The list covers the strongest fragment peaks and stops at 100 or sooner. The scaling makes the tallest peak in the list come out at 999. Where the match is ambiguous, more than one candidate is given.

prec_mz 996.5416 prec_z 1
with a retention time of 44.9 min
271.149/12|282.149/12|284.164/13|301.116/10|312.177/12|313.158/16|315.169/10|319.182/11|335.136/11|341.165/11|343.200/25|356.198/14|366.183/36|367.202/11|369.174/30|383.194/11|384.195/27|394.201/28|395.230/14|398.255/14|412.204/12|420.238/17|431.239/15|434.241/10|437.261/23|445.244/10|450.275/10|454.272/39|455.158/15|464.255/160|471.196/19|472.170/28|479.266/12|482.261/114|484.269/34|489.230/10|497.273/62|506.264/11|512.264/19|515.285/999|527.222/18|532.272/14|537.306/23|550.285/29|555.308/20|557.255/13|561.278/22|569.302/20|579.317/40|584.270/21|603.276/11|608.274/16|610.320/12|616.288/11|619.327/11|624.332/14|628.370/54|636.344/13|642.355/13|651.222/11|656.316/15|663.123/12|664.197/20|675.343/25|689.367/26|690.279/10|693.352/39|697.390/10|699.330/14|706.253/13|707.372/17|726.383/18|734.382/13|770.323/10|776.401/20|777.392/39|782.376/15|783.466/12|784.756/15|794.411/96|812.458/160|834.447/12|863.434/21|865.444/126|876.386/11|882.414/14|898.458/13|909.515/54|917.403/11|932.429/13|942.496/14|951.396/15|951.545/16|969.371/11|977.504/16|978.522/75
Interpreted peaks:
515.285	y6
628.370	y7 +L
812.458	y9 +PS
909.515	y10 +P
282.149	b3 +SPP
369.174	b4 +S
482.261	b5 +L
579.317	b6 +P
636.344	b7 +G
693.352	b8 +G
794.411	b9 +T
865.444	b10 +A
343.200	y4-H2O
497.273	y6-H2O
697.390	y8-H2O
464.255	b5-H2O
675.343	b8-H2O
776.401	b9-H2O
454.272	a5
978.522	parent-H2O
313.158	PGGT internal
384.195	PGGTA internal
395.230	PPSL internal
Best candidate: SPPSLPGGTAI (confident)
Modified residues: none; Formula: C44H73N11O15; Calculated monoisotopic mass: 995.5288 Da; Intensity explained: 66%; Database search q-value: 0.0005; Protein match: Protein diaphanous homolog 1 (DIAPH1, O60610); Residues: 629-639; Organism: Homo sapiens; Residues whose order the peaks leave open: none

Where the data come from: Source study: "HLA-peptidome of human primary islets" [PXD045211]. Species: Homo sapiens. Sample details: material: pancreatic islets; clinical group: non-diabetic donor; treatment: none (untreated); extract: HLA class I-bound peptides (W6/32 immunoprecipitation). Note that the peptides were measured with no protease digestion. For these measurements the instrument was timsTOF SCP.